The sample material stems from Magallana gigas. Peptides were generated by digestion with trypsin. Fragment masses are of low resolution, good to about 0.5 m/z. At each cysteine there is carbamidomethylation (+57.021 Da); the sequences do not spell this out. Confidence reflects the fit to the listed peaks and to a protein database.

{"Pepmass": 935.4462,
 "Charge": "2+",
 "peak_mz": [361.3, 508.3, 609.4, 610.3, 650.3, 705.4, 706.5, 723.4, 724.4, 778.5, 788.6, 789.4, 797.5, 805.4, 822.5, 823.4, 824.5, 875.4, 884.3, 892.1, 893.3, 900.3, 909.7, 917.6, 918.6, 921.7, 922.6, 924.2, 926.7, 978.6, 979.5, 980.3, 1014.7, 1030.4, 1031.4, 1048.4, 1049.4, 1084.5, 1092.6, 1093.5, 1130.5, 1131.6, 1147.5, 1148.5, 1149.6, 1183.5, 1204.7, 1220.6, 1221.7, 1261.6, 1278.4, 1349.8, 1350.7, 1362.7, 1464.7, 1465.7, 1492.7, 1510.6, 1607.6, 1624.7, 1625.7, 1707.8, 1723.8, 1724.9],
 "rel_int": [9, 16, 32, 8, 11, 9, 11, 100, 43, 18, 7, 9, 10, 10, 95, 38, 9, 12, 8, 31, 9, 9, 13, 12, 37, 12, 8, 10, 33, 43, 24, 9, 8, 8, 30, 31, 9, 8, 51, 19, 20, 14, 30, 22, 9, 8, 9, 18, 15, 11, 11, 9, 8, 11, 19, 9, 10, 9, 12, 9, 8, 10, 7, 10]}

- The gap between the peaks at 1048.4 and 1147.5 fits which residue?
  Spacing 99.1 -> valine (V), residue mass 99.1.

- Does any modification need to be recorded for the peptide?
  Nope.

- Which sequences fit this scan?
  1. YLEDEQNGVVNTFDVK [99%]

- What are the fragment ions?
  y3 at 361.3 | y4 at 508.3 | y5 at 609.4 | y5 13C at 610.3 | b5 at 650.3 | y6-H2O at 705.4 | y6 at 723.4 | y6 13C at 724.4 | y14-H2O(2+) at 788.6 | y14(2+) at 797.5 | y7-NH3 at 805.4 | y7 at 822.5 | y7 13C at 823.4 | b7-NH3 at 875.4 | y8 at 921.7 | y8 13C at 922.6 | prec-H2O(2+) at 926.7 | y9 at 978.6 | y9 13C at 979.5 | b9-H2O at 1030.4 | b9-NH3 at 1031.4 | b9 at 1048.4 | b9 13C at 1049.4 | y10 at 1092.6 | y10 13C at 1093.5 | b10-NH3 at 1130.5 | b10-NH3 13C at 1131.6 | b10 at 1147.5 | b10 13C at 1148.5 | y11 at 1220.6 | y11 13C at 1221.7 | b11 at 1261.6 | y12 at 1349.8 | y12 13C at 1350.7 | b12 at 1362.7 | y13 at 1464.7 | y13 13C at 1465.7 | b13-NH3 at 1492.7 | b14-NH3 at 1607.6 | b14 at 1624.7 | b14 13C at 1625.7 | b15 at 1723.8

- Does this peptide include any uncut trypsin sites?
  Missed cleavages: none.

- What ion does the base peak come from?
  m/z 723.4 is y6: the last 6 residues (NTFDVK), charge 1+.

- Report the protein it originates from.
  Amino acid transporter (A0A8W8MCM7), residues 546 to 561; the same sequence is also encoded elsewhere (other genes: 1).

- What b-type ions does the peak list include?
  b5, b9, b10, b11, b12, b14 and b15.